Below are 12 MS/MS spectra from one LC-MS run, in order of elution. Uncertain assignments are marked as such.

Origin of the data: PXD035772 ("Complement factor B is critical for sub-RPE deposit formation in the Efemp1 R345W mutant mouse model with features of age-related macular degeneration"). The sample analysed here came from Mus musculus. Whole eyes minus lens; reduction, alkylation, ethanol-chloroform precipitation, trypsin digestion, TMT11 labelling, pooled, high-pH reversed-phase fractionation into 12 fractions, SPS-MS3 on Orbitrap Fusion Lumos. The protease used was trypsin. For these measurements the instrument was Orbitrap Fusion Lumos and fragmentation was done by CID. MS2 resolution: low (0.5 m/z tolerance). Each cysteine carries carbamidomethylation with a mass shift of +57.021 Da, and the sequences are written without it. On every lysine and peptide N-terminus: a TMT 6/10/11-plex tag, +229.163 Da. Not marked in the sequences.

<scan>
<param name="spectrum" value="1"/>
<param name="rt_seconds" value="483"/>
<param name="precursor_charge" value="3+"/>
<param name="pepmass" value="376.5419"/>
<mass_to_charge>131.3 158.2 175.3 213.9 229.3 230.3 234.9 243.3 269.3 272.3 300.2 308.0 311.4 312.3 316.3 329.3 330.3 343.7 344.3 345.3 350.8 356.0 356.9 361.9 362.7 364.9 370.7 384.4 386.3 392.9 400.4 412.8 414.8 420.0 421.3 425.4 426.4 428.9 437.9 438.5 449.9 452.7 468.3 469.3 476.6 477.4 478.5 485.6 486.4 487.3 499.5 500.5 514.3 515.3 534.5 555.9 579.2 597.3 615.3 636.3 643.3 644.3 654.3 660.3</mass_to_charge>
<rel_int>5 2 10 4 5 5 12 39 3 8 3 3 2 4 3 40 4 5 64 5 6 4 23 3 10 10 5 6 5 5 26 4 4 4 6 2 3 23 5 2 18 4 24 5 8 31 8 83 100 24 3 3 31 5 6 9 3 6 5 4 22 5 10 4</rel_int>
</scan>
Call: GGP(+15.99)GERGPR
Confidence in the match: 75%
Interpreted peaks:
y1	175.3
y4++	243.3
y2	272.3
y3-NH3	312.3
a2	316.3
y3	329.3
b2	344.3
b6++	400.4
y8++	421.3
b7++	428.9
b8-H2O++ or y4-NH3	468.3
b8++	477.4
y4	485.6
b4	514.3
b4 13C	515.3

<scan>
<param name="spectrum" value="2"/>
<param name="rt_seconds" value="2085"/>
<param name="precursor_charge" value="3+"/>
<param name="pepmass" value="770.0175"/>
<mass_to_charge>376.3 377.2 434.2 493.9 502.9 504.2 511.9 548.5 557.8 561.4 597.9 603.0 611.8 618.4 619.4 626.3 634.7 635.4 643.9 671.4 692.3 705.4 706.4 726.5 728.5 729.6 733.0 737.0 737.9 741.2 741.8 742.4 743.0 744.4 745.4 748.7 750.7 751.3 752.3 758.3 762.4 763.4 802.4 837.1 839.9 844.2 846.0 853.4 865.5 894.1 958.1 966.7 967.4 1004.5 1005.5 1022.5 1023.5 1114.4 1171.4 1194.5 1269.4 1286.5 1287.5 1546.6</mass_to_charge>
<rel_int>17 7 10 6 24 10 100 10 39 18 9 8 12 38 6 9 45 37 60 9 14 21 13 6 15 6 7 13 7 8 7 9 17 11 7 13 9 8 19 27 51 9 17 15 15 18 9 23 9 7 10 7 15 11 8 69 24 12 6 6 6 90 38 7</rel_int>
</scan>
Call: M(+31.99)GGGGTMNM(+15.99)GDPYGSGGQK
Confidence in the match: 55%
Other candidates: MGGGGTM(+31.99)NM(+15.99)GDPYGSGGQK [25%]
The peaks do not settle the modification site.
Protein: Splicing factor, proline- and glutamine-rich (Sfpq, Q8VIJ6)
Interpreted peaks (first sequence):
y1	376.3
y2	504.2
y8++	511.9
b9++	557.8
y3	561.4
y10++	597.9
y4	618.4
y4 13C	619.4
b11-H2O++	634.7
b11++	643.9
y11++	671.4
b12++	692.3
y5	705.4
y12++	728.5
y6-H2O	744.4
y6	762.4
y6 13C	763.4
b14++	802.4
b15-H2O++	837.1
b15++	846.0
b7	853.4
b16-H2O++	865.5
b8	967.4
y8-H2O	1004.5
y8	1022.5
y8 13C	1023.5
b9	1114.4
b10	1171.4
y10	1194.5
b11-NH3	1269.4
b11	1286.5
b11 13C	1287.5
b13	1546.6

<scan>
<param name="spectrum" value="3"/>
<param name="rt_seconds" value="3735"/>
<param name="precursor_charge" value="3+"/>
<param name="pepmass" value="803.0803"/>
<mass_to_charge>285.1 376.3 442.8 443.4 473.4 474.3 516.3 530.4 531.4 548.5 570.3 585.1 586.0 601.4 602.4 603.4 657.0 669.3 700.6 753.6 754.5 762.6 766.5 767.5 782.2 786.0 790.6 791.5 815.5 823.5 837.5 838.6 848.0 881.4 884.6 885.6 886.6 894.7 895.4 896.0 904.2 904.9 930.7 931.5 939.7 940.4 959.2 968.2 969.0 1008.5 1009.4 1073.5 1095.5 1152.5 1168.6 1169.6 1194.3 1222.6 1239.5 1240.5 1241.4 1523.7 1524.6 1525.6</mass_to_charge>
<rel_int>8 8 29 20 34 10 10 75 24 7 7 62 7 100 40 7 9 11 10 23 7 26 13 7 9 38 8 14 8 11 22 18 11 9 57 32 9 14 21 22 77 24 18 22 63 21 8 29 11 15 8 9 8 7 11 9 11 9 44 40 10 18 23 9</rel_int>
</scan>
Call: DGPP(+15.99)GPAGNSGSP(+15.99)GNP(+15.99)GIAGPK
Confidence in the match: 70%
Interpreted peaks:
y1	376.3
y7++	442.8
y2	473.4
y2 13C	474.3
y3	530.4
y3 13C	531.4
b10++	548.5
y10++	585.1
y4	601.4
y4 13C	602.4
y12++	657.0
b5	669.3
y13++	700.6
b15-H2O++ or y6-H2O	753.6
b15++	762.6
b6	766.5
b6 13C	767.5
y15++	786.0
b7	837.5
y7	884.6
y7 13C	885.6
b18++	904.2
b19-H2O++	930.7
b19++	939.7
b20-H2O++	959.2
b20++	968.2
b9	1008.5
b9 13C	1009.4
b10	1095.5
b11	1152.5
y10	1168.6
y10 13C	1169.6
b12-NH3	1222.6
b12	1239.5
b12 13C	1240.5
b15	1523.7

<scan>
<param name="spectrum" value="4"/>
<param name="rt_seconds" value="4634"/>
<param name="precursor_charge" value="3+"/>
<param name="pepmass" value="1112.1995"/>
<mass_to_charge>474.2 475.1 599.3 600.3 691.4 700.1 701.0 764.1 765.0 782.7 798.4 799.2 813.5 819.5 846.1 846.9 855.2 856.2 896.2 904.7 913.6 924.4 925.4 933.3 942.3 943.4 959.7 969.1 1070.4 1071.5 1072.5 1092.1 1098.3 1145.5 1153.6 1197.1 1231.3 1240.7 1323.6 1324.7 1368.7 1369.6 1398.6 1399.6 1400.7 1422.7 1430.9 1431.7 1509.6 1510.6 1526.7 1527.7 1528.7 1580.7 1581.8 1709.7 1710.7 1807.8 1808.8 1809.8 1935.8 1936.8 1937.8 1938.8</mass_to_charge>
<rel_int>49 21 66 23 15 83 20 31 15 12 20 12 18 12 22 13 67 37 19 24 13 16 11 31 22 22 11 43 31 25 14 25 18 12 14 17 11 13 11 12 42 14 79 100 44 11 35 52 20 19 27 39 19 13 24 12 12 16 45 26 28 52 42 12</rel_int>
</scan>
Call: none found

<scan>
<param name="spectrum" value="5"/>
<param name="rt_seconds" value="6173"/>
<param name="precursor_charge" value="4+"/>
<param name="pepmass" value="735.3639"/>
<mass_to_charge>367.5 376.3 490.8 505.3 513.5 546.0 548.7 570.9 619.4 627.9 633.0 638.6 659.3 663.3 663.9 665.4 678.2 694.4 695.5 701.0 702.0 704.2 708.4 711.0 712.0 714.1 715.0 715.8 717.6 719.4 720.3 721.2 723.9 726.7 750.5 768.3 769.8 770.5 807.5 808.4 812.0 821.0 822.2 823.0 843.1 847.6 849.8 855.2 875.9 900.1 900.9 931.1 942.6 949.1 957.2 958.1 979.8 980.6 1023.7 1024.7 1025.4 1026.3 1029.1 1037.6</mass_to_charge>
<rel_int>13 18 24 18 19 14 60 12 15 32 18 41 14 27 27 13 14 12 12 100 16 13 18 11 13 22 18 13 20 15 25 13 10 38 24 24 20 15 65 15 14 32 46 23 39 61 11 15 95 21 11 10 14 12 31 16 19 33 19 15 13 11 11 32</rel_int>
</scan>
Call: HLGQSLDCNANVYM(+15.99)RPW(+31.99)ENK
Confidence in the match: 65%
Other candidates: HLGQSLDCNANVYMRP(+15.99)W(+31.99)ENK [15%]
The peaks do not settle the modification site.
Interpreted peaks (first sequence):
y1	376.3
b7++	490.8
y6++	546.0
b8++	570.9
y3	619.4
b9++	627.9
b4	665.4
y8++	701.0
b11++	720.3
b12++	769.8
y10++	807.5
y11++	843.1
y12++	900.1
b7	980.6
y14++	1037.6

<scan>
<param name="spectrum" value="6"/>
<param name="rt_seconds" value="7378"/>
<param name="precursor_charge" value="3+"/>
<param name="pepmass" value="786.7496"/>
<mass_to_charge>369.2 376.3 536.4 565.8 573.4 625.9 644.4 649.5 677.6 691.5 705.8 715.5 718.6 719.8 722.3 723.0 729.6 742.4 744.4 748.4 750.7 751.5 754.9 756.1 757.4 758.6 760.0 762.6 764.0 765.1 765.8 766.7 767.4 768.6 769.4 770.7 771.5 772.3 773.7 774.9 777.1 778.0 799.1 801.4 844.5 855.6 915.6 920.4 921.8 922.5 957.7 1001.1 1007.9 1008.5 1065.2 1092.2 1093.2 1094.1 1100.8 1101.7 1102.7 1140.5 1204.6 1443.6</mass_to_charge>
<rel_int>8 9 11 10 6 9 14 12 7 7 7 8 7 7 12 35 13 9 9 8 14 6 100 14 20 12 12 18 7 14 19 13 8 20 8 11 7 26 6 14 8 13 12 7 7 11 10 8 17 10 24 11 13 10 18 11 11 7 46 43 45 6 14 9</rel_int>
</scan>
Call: NTAGAISAPSESTGTIICK + a sodium ion in place of a proton (+21.982 Da) (site open)
Confidence in the match: 90%
Protein: Titin (Ttn, A2ASS6)
Interpreted peaks:
y1	376.3
y2	536.4
b4	573.4
b11++	625.9
b5	644.4
y3	649.5
b13++	719.8
y11++	722.3
y4-H2O	744.4
b14++	748.4
b6	757.4
b6 13C	758.6
y4	762.6
b15++	799.1
y13++	801.4
b7	844.5
b16++	855.6
b8	915.6
y6	920.4
y17++	957.7
y18++	1007.9
y11	1443.6

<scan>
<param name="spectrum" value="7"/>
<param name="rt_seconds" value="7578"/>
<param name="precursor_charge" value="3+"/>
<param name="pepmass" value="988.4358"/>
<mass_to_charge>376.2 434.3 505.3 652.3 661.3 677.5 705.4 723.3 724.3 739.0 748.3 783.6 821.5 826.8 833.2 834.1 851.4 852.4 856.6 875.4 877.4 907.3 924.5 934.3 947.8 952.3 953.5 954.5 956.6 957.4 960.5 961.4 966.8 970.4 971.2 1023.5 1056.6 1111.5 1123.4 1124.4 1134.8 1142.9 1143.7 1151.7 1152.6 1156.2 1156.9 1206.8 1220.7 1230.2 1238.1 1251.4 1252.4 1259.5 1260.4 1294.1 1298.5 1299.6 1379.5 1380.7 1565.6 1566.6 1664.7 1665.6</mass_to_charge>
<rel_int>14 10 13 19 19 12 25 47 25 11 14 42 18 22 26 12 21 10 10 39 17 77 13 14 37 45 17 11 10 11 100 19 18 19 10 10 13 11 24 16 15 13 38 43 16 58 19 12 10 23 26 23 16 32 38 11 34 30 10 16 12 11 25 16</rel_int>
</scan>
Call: NADMSEDMQQDAVDCATQAM(+15.99)EK picked at isotope +1
Confidence in the match: 90%
Calculated monoisotopic mass: 2961.2866 Da; Intensity explained: 51%; Protein: Dynein light chain 2, cytoplasmic (Dynll2, Q9D0M5)
Interpreted peaks:
y1	376.2
y2	505.3
y3	652.3
b4	661.3
y4-H2O	705.4
y4	723.3
y4 13C	724.3
b5	748.3
b12++	783.6
y5	851.4
y5 13C	852.4
y13++	856.6
b6	877.4
y6	952.3
y6 13C	953.5
b15++	970.4
y7	1023.5
b17++	1056.6
b18-H2O++	1111.5
b8	1123.4
b8 13C	1124.4
y18++	1151.7
b19++	1156.2
b20-H2O++	1220.7
b9	1251.4
b9 13C	1252.4
b21++	1294.1
y9	1298.5
y9 13C	1299.6
b10	1379.5
y10-NH3	1380.7
b12	1565.6
b12 13C	1566.6
b13	1664.7
b13 13C	1665.6

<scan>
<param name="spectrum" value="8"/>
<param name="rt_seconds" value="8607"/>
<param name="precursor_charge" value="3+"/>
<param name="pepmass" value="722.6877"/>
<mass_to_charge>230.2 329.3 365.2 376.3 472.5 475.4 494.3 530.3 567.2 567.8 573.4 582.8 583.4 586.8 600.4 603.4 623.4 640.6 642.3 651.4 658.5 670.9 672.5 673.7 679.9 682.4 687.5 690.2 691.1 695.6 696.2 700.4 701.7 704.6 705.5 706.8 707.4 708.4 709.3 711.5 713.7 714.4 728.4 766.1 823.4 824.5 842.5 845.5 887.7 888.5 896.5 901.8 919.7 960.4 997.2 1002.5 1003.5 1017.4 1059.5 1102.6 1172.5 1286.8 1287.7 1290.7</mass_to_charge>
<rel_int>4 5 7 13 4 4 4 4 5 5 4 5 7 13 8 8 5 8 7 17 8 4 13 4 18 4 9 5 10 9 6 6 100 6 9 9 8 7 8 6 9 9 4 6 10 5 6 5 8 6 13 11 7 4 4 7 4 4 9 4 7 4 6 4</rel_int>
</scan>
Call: VPM(+15.99)NTVDFGHVTEEW(+3.99)R
Confidence in the match: 55%
Other candidates: VP(+15.99)MNTVDFGHVTEEW(+3.99)R [30%]
The peaks do not settle the modification site.
Protein: Synaptotagmin-1 (Syt1, P46096)
Interpreted peaks (first sequence):
b1	329.3
y2	365.2
y3	494.3
b3	573.4
y4	623.4
y10++	640.6
b10++	672.5
b4	687.5
y5-NH3	707.4
y6	823.4
y6 13C	824.5
b6	887.7
b14++	901.8
y15++	919.7
b7	1002.5
b7 13C	1003.5
y8	1017.4

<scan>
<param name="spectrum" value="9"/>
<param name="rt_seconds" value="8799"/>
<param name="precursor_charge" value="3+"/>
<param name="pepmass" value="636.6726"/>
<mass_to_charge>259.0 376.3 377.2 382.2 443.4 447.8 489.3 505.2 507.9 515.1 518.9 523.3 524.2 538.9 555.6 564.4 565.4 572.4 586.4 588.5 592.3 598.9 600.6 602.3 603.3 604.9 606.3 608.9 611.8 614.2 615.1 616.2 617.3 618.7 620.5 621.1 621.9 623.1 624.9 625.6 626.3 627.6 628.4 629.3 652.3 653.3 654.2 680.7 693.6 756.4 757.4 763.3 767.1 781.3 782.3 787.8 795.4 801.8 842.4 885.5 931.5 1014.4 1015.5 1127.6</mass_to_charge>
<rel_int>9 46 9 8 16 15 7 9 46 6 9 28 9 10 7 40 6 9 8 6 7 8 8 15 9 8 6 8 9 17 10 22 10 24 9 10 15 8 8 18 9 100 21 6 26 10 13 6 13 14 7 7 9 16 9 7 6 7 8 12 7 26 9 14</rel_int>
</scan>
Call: N(+0.98)GLLQEELEEM(+15.99)K
Confidence in the match: 95%
Calculated monoisotopic mass: 1906.9963 Da; Intensity explained: 44%; Protein: Myosin, heavy polypeptide 13, skeletal muscle (Myh13, B1AR69)
Interpreted peaks:
y1	376.3
y1 13C	377.2
b6++	443.4
y5++	447.8
y2-H2O	505.2
b7++	507.9
y2	523.3
y2 13C	524.2
b8++	564.4
y3	652.3
y3 13C	653.3
b10++	693.6
b5	756.4
b5 13C	757.4
y4-H2O	763.3
b11++	767.1
y4	781.3
y4 13C	782.3
b6	885.5
b7	1014.4
b7 13C	1015.5
b8	1127.6

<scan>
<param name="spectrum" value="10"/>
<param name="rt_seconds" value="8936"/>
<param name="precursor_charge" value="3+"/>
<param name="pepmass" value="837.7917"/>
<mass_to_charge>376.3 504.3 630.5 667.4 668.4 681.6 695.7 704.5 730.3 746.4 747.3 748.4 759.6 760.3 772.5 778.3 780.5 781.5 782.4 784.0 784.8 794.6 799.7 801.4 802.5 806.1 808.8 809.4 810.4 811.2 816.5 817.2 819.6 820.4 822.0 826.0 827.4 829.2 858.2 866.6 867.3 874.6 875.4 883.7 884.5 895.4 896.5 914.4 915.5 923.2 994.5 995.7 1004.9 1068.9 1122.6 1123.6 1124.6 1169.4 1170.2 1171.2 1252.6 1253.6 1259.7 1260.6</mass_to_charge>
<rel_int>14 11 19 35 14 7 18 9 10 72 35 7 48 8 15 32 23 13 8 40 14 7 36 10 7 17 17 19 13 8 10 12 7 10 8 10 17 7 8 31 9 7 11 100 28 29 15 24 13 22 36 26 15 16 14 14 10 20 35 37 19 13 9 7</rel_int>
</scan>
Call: none found

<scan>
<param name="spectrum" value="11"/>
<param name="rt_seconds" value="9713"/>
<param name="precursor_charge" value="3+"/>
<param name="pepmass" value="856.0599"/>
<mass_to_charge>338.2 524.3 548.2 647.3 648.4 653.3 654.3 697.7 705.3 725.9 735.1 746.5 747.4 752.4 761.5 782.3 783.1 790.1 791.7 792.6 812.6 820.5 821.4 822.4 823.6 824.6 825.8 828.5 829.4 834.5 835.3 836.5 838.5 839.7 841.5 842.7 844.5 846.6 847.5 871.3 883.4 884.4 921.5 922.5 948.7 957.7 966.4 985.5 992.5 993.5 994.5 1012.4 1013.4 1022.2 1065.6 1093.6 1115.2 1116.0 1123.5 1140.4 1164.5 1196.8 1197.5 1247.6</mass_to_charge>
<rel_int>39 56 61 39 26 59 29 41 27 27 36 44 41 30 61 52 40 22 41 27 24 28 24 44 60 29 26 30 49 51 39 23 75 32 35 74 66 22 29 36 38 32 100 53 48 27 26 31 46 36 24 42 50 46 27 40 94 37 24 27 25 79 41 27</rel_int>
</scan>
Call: TQ(+0.98)YEAVATSNMQETEEWYR
Confidence in the match: 50%
Other candidates: TQYEAVATSN(+0.98)MQETEEWYR [35%]
The peaks do not settle the modification site.
Protein: Glial fibrillary acidic protein (Gfap, P03995)
Interpreted peaks (first sequence):
y2	338.2
y3	524.3
y4	653.3
y4 13C	654.3
b11-H2O++ or b11-NH3++	705.3
b4	752.4
y5	782.3
b13++	842.7
y6	883.4
b15++	957.7
y7	1012.4
b16++	1022.2
b17++	1115.2
y8-NH3	1123.5
y8	1140.4
b9-NH3	1164.5
b18++	1196.8

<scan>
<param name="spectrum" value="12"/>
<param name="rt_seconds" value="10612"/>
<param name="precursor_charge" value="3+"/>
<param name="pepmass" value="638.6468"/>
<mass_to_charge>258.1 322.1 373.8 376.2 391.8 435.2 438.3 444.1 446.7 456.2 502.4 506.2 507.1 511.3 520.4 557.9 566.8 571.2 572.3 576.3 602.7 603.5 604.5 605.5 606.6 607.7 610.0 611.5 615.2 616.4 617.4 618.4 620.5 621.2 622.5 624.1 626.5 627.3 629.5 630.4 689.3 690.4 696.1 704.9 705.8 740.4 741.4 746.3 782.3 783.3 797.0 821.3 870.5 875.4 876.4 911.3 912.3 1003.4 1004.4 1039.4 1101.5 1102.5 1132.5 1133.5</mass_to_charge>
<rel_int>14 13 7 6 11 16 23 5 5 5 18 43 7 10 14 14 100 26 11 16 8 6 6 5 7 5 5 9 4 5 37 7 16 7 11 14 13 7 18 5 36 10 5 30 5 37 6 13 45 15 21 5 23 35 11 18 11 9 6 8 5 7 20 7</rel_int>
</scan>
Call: W(+31.99)QIGEQEFEALM(+15.99)R
Confidence in the match: 90%
Calculated monoisotopic mass: 1912.9192 Da; Intensity explained: 68%; Protein: Alpha-adducin (Add1, Q9QYC0)
Interpreted peaks:
y2	322.1
y6++	391.8
y3	435.2
b5++	438.3
y7++	456.2
b6++	502.4
y4	506.2
y4 13C	507.1
y8-H2O++	511.3
y8++	520.4
b7-H2O++	557.9
b7++	566.8
b2	576.3
b3	689.3
b3 13C	690.4
b9++	704.9
b10++	740.4
b4	746.3
y6	782.3
y6 13C	783.3
b11++	797.0
b12++	870.5
b5	875.4
b5 13C	876.4
y7	911.3
y7 13C	912.3
b6	1003.4
b6 13C	1004.4
y8	1039.4
b7	1132.5
b7 13C	1133.5